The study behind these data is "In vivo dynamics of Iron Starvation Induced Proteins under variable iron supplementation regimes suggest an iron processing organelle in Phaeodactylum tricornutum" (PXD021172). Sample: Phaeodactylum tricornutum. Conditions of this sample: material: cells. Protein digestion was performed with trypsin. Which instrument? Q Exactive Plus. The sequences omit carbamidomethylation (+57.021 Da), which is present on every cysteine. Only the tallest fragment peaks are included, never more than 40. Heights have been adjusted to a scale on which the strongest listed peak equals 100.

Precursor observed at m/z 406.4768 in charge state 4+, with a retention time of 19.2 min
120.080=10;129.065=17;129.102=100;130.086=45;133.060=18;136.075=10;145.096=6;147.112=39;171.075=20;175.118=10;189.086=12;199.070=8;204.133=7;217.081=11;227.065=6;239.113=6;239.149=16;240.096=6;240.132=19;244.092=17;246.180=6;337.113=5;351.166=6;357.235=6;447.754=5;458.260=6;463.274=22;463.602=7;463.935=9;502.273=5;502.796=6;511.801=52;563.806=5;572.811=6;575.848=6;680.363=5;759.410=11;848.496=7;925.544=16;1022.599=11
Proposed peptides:
1. TDQQKPPDRLPTVK 99%
Modifications: none
Formula: C70H119N21O23
Theoretical neutral mass: 1621.8788 Da
Share of listed intensity explained: 61%
Bond coverage: 7 of 13
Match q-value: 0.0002
Peaks accounted for:
129.10: y1-H2O
130.09: y1-NH3
147.11: y1
189.09: a2
199.07: b2-H2O
217.08: b2
244.09: int. DQ
246.18: y2
357.24: y6^2
463.27: y8^2
502.80: y9-H2O^2
511.80: y9^2
575.85: y10^2
925.54: y8
1022.60: y9